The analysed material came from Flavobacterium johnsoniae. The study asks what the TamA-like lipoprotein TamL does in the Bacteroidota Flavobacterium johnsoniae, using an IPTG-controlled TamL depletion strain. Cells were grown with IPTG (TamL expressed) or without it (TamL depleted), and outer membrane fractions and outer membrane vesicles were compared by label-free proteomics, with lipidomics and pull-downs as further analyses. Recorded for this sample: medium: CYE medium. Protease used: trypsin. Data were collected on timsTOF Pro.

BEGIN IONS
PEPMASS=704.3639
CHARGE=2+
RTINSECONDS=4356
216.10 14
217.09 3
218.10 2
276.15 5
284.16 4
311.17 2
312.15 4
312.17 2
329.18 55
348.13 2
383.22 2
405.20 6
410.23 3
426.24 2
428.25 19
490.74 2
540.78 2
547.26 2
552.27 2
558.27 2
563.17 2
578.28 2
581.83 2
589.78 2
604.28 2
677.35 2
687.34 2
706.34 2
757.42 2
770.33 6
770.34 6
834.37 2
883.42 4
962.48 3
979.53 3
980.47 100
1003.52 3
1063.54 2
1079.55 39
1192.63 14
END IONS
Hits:
- SQIVPISMFEEK (0.99)
Mods: none
Theoretical neutral mass: 1406.7116 Da
Residues whose order the peaks leave open: S1-Q2, S7-M8, E11-K12
Identified fragments: y8 980.47 | b3 329.18 | y9 1079.55 | b4 428.25 | y10 1192.63 | b2 216.10 | y3 405.20 | y6 770.34 | y2 276.15 | b3-NH3 312.15 | y7 883.42 | b9 1003.52 | b4-H2O 410.23 | y8-H2O 962.48 | y8++ 490.74 | y4 552.27 | b3-H2O 311.17